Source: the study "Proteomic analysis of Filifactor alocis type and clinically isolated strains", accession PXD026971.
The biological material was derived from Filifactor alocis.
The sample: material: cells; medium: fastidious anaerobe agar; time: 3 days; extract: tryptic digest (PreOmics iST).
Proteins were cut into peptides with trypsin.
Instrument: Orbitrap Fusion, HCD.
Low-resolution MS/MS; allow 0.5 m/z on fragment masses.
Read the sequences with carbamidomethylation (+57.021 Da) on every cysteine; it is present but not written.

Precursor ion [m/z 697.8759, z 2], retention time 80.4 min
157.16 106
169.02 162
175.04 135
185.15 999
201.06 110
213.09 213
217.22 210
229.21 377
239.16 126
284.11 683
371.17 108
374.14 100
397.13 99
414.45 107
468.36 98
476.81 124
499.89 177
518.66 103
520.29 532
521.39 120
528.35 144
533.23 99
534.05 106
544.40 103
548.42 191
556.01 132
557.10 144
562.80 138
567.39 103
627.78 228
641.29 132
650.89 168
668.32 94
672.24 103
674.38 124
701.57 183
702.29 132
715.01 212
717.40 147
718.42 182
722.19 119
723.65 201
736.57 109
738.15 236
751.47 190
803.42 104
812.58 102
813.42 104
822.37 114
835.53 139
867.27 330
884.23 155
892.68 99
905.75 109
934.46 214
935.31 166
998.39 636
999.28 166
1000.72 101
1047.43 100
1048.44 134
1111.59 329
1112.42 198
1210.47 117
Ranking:
1. IAVLMEAM[+15.9949]PYIK - 0.65
2. IAVLM[+15.9949]EAMPYIK - 0.35
Protein's organism: Filifactor alocis
Ion assignments under the best match:
m/z 157.16: a2
m/z 185.15: b2
m/z 284.11: b3
m/z 397.13: b4
m/z 499.89: y8 2+
m/z 520.29: y4
m/z 521.39: y4 13C
m/z 528.35: b5
m/z 641.29: y11 2+
m/z 738.15: y6
m/z 867.27: y7
m/z 998.39: y8
m/z 999.28: y8 13C
m/z 1111.59: y9
m/z 1112.42: y9 13C
m/z 1210.47: y10